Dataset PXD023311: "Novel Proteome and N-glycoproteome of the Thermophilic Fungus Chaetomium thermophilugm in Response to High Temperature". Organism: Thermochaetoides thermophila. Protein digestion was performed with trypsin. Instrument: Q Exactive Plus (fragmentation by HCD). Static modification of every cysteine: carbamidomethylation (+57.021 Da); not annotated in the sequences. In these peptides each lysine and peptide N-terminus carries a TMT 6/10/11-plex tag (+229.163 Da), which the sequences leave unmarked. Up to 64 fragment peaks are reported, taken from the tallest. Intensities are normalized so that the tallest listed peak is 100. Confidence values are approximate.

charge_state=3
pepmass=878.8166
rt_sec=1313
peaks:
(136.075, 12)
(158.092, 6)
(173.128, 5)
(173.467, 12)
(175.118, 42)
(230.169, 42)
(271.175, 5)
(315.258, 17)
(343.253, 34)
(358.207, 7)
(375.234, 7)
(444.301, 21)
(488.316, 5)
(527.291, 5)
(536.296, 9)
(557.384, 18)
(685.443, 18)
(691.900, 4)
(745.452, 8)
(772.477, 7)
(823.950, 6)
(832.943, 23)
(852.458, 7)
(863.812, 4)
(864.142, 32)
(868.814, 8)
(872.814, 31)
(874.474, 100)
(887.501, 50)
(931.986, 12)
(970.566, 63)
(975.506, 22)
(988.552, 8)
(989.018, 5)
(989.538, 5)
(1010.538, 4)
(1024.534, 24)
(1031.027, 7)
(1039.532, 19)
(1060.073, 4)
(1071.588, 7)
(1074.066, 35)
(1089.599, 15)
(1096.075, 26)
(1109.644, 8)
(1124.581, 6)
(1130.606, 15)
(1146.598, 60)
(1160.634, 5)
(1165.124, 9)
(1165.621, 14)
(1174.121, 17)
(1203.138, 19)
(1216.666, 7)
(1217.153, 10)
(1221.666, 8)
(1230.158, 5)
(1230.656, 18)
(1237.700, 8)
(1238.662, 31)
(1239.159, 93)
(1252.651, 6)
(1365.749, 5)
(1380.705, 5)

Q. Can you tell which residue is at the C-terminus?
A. Arginine, i.e. R.

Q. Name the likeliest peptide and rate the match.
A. LTLQSDTTYQQRPQSAVISLR, 0.99

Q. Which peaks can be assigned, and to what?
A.
m/z 175.118: y1
m/z 375.234: y3
m/z 488.316: y4
m/z 745.452: y7
m/z 970.566: y9
m/z 691.900: y12++
m/z 823.950: y14++
m/z 874.474: y15++
m/z 931.986: y16++
m/z 975.506: y17++
m/z 1039.532: y18++
m/z 1096.075: y19++
m/z 1146.598: y20++
m/z 343.253: b1
m/z 444.301: b2
m/z 557.384: b3
m/z 685.443: b4
m/z 772.477: b5
m/z 887.501: b6
m/z 988.552: b7
m/z 1089.599: b8
m/z 1252.651: b9
m/z 1380.705: b10
m/z 832.943: b12++
m/z 989.018: b15++
m/z 1024.534: b16++
m/z 1074.066: b17++
m/z 1130.606: b18++
m/z 1174.121: b19++
m/z 1230.656: b20++
m/z 158.092: y1-NH3
m/z 271.175: y2-NH3
m/z 358.207: y3-NH3
m/z 1109.644: y10-NH3
m/z 1237.700: y11-NH3
m/z 1365.749: y12-NH3
m/z 1031.027: y18-NH3++
m/z 1071.588: b8-H2O
m/z 1165.124: b19-H2O++
m/z 1165.621: b19-NH3++
m/z 1221.666: b20-H2O++
m/z 315.258: a1
m/z 872.814: p-H2O+++
m/z 136.075: imm Y
m/z 230.169: intact tag

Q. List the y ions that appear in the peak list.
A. y1, y3, y4, y7, y9, y12, y14, y15, y16, y17, y18, y19 and y20.

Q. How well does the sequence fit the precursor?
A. Using the theoretical m/z of 878.8186, one obtains an error of -2.3 ppm.

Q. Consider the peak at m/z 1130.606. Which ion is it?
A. It is b18++ at m/z 1130.606: the first 18 residues (LTLQSDTTYQQRPQSAVI), charge 2+.